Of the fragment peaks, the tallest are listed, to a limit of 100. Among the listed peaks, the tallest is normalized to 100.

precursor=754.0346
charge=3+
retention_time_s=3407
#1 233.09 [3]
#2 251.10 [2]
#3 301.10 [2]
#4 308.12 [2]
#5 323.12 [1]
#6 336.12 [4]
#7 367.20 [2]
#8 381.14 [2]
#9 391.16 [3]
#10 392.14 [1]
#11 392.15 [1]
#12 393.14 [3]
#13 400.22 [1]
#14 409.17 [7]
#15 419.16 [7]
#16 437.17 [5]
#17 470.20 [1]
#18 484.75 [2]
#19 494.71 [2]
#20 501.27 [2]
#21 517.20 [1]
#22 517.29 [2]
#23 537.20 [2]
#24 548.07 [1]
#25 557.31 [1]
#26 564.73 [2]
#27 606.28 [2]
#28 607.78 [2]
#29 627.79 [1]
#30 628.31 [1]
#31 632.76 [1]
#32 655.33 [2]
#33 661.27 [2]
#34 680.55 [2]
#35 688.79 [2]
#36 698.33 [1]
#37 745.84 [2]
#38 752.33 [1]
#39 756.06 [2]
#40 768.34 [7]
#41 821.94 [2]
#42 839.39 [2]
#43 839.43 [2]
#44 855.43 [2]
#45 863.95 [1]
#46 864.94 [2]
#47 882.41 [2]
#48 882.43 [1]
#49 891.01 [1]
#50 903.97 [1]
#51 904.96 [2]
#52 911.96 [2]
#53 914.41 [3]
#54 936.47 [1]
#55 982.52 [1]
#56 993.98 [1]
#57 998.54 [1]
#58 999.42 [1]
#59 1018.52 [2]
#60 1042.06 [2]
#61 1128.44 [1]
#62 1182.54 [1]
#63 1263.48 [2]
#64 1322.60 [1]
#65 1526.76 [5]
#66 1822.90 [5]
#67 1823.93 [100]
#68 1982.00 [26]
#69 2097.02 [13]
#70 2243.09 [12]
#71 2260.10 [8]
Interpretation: YDGTPSLSLDGATRPYQAYGK
Assignment confidence: fairly high, 90%
Modifications: none | Elemental formula: C100H150N26O34 | Calculated monoisotopic mass: 2259.0808 Da | Precursor mass error: +0.5 ppm | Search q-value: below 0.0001 | Species: Flavobacterium johnsoniae | Order not shown by the fragments: S6-L7, S8-T13, R14-A18, Y19-K21
Peak labels: 367.20 y(3), 982.52 y(8), 1526.76 y(14), 863.95 y(16)^2, 1823.93 y(17), 1982.00 y(19), 2097.02 y(20), 336.12 b(3), 437.17 b(4), 855.43 y(16)-17^2, 903.97 y(17)-17^2, 419.16 b(4)-18, 839.39 b(16)-17^2, 251.10 a(2), 308.12 a(3), 409.17 a(4), 2260.10 precursor

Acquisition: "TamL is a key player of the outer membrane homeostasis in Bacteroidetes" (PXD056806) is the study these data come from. Sample source (organism): Flavobacterium johnsoniae. The sample: medium: CYE medium. The proteins underwent trypsin digestion. The instrument in this experiment was timsTOF Pro.